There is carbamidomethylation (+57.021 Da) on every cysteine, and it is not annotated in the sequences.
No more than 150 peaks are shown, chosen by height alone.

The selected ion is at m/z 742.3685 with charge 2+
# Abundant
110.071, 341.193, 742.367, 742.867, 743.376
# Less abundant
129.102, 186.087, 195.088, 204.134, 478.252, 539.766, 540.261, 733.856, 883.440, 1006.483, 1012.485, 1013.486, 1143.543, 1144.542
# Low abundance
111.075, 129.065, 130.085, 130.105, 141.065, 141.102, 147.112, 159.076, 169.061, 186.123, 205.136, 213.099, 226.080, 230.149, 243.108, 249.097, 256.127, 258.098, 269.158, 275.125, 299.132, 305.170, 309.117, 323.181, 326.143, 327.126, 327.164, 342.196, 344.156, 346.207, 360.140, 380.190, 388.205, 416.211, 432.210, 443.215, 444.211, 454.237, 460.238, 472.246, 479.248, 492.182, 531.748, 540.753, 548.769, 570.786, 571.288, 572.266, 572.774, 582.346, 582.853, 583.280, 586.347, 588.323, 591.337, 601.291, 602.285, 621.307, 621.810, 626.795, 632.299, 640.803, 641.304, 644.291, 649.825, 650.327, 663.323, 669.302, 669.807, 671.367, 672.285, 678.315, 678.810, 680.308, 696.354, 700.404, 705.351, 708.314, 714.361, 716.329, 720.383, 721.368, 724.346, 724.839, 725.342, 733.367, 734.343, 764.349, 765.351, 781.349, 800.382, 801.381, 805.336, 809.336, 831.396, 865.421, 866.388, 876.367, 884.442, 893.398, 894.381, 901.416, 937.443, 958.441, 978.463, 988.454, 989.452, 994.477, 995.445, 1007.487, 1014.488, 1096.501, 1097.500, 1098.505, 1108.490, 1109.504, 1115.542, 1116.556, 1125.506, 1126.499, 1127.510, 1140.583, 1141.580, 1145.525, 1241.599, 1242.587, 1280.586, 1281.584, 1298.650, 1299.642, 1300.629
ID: GQGTKEYEIHHGK
Confidence in the match: 0.99
Molecular formula: C64H98N20O21 | Monoisotopic mass: 1482.7215 Da | Precursor error: +0.6 ppm | Backbone bonds with an ion: 11 of 12 | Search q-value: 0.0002 | Neutral mass: 1482.722 Da
Ions assigned: 110.071 is immonium H, 111.075 is immonium H iso1, 129.102 is y(1)-18, 130.085 is y(1)-17, 130.105 is y(1)-18 iso1, 141.065 is int. GT-18, 147.112 is y(1), 159.076 is int. GT, 169.061 is b(2)-17, 186.087 is b(2), 186.123 is y(2)-18, 195.088 is int. HG, 204.134 is y(2), 205.136 is y(2) iso1, 226.080 is b(3)-17, 230.149 is int. TK, 243.108 is b(3), 275.125 is int. HH, 323.181 is y(3)-18, 326.143 is b(4)-18, 327.126 is b(4)-17, 341.193 is y(3), 342.196 is y(3) iso1, 344.156 is b(4), 380.190 is int. EIH, 416.211 is int. GTKE, 454.237 is b(5)-18, 460.238 is y(4)-18, 472.246 is b(5), 478.252 is y(4), 570.786 is y(9)^2, 571.288 is y(9)^2 iso1, 572.266 is b(10)^2, 583.280 is b(6)-18, 591.337 is y(5), 601.291 is b(6), 621.307 is y(10)^2, 621.810 is y(10)^2 iso1, 632.299 is b(11)-17^2, 640.803 is b(11)^2, 641.304 is y(11)-17^2, 649.825 is y(11)^2, 650.327 is y(11)^2 iso1, 669.302 is b(12)^2, 669.807 is b(12)^2 iso1, 705.351 is y(12)-17^2, 720.383 is y(6), 733.367 is precursor-18^2, 733.856 is precursor-17^2, 742.367 is precursor^2, 742.867 is precursor^2 iso1, 743.376 is precursor^2 iso2, 764.349 is b(7), 765.351 is b(7) iso1, 865.421 is y(7)-18, 876.367 is b(8)-17, 883.440 is y(7), 884.442 is y(7) iso1, 893.398 is b(8), 994.477 is y(8)-18, 995.445 is y(8)-17, 1006.483 is b(9), 1007.487 is b(9) iso1, 1012.485 is y(8), 1013.486 is y(8) iso1, 1014.488 is y(8) iso2, 1115.542 is a(10), 1126.499 is b(10)-17, 1127.510 is b(10)-17 iso1, 1140.583 is y(9), 1141.580 is y(9) iso1, 1143.543 is b(10), 1144.542 is b(10) iso1, 1280.586 is b(11), 1281.584 is b(11) iso1, 1298.650 is y(11), 1299.642 is y(11) iso1

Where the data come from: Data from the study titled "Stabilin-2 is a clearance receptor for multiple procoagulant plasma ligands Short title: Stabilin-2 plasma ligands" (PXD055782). Organism(s): Homo sapiens. Sample conditions: material: cultured cells incubated with human plasma; treatment: human plasma and biotin (TurboID proximity labeling); extract: streptavidin pull-down of biotinylated proteins. Protease used: trypsin. Fragment spectra were generated by HCD and measured on Q Exactive.